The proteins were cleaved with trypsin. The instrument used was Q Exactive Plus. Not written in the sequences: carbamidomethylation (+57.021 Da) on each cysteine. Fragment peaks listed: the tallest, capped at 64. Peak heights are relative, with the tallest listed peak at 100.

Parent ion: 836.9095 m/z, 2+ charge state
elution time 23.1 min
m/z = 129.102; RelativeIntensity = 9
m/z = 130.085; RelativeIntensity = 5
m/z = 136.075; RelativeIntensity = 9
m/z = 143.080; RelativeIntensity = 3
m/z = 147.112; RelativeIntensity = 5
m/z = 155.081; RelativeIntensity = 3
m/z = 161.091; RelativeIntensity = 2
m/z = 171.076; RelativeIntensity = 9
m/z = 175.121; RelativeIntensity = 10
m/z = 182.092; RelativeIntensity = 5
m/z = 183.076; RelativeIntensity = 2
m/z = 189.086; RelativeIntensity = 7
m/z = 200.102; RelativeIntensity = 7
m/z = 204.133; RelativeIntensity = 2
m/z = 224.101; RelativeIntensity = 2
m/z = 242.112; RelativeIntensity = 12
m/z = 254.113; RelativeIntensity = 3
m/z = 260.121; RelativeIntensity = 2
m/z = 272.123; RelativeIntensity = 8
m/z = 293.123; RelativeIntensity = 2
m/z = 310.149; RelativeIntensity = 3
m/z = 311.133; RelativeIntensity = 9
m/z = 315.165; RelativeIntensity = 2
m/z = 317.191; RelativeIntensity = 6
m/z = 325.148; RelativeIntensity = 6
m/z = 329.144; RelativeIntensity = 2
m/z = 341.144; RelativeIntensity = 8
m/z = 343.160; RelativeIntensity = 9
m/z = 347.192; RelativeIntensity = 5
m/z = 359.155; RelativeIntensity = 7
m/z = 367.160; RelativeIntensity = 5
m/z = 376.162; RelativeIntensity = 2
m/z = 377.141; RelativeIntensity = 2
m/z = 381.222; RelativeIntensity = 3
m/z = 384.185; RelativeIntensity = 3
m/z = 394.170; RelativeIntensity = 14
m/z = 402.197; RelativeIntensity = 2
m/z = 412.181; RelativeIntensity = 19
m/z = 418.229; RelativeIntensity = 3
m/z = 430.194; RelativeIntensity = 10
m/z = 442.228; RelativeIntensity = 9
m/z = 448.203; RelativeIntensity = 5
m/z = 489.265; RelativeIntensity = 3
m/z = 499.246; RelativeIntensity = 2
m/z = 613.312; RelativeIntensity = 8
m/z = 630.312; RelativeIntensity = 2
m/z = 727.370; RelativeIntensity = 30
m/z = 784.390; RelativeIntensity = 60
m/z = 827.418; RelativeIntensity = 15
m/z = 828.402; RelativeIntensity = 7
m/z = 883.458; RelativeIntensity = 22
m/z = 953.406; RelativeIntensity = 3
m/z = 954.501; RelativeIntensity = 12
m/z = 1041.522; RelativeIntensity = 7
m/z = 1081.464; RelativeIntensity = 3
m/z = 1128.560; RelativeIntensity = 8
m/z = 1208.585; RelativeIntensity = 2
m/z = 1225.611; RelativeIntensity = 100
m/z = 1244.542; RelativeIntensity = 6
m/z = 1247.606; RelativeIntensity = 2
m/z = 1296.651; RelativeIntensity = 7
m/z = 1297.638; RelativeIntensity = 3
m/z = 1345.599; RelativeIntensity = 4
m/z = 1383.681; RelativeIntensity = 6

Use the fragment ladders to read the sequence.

Precursor neutral mass is 1671.804 Da (m/z 836.9095, charge state 2+).

Stepping through the y ions from the C-terminus, beginning from water plus a proton (19.018):
y1 175.121: +156.103 = R
y3 317.191: +142.070 = a gap consistent with A + A
y(n) 630.312: +313.121 = a gap, left open
y(n) 727.370: +97.058 = P
y(n) 784.390: +57.020 = G
y(n) 883.458: +99.068 = V
y(n) 954.501: +71.043 = A
y(n) 1041.522: +87.021 = S
y(n) 1128.560: +87.038 = S
y(n) 1225.611: +97.051 = P
y(n) 1296.651: +71.040 = A
y(n) 1383.681: +87.030 = S
Difference between MH+ and the last y ion: 289.13 = a gap, left open

We read the b series from the N-terminus, starting from a proton (1.007):
b2 189.086: +188.079 = tentatively G + M, or S + T, order unknown
b(n) 448.203: +259.117 = tentatively C(+57.02) + V, or K + M, or M + Q, order unknown

The complement of y 1383.681 lies 101.05 from b 189.086: T

Putting the steps together: [188.079]TSAPSSAVGP[313.121][142.070]R. This is not a full sequence.

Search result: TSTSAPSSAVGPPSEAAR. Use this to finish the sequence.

TS accounts for the 188.079 gap (calc. 188.080).
PSE accounts for the 313.121 gap (calc. 313.127).
AA accounts for the 142.070 gap (calc. 142.074).
Total: 1671.806 Da calculated, 1671.804 Da from the precursor.

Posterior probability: 0.99
Peak annotations: 175.121 y1, 317.191 y3, 630.312 y6, 727.370 y7, 784.390 y8, 883.458 y9, 442.228 y9²⁺, 954.501 y10, 1041.522 y11, 1128.560 y12, 1225.611 y13, 613.312 y13²⁺, 1296.651 y14, 1383.681 y15, 189.086 b2, 448.203 b5, 1208.585 y13-NH3, 171.076 b2-H2O, 272.123 b3-H2O, 359.155 b4-H2O, 430.194 b5-H2O, 161.091 a2, 828.402 precursor-NH3²⁺, 143.080 int. AA, 155.081 int. GP, 242.112 int. TSA-H2O, 260.121 int. TSA, 315.165 int. SAVG, 343.160 int. SAPS, 499.246 int. PSSAVG